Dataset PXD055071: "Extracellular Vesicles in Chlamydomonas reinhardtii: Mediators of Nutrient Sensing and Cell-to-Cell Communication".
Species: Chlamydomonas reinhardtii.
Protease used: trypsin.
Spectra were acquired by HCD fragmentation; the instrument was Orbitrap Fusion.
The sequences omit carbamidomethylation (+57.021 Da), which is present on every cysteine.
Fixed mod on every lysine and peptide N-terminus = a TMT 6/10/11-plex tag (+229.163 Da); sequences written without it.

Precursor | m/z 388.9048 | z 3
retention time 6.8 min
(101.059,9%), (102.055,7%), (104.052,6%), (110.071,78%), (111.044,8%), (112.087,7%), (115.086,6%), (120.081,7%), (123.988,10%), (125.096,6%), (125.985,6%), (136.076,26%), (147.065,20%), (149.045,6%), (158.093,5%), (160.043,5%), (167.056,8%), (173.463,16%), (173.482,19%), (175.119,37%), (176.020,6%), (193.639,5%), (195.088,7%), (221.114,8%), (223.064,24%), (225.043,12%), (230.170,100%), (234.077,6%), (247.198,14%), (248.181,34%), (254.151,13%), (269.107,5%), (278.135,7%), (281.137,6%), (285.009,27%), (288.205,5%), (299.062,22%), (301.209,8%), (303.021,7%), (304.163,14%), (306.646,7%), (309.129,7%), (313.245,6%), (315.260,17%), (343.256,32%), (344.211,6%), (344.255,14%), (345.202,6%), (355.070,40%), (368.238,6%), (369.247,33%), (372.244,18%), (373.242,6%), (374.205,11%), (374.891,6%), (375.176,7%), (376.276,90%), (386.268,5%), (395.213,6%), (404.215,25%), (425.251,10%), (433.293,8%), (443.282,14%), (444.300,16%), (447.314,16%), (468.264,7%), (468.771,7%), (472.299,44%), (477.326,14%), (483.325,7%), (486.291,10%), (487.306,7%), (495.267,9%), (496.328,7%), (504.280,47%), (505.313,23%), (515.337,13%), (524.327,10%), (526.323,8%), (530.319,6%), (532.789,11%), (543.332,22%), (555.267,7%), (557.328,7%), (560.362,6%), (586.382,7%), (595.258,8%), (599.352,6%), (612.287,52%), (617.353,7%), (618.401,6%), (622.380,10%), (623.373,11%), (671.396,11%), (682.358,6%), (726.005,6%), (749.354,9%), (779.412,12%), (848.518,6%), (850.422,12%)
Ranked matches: {"AAASSTAK": "90%"}
Mods: only the fixed ones; Molecular formula: C44[13C]8H91N11[15N]2O16; Precursor error: +0.8 ppm; Matched intensity: 19%; Cleavages seen: 7 of 7; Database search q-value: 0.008; Observed mass: 1163.693 Da
Fragment matches: 230.170 (tag ion); 376.276 (y1); 372.244 (b2); 447.314 (y2); 443.282 (b3); 344.255 (a2); 301.209 (b1); 617.353 (b5); 530.319 (b4)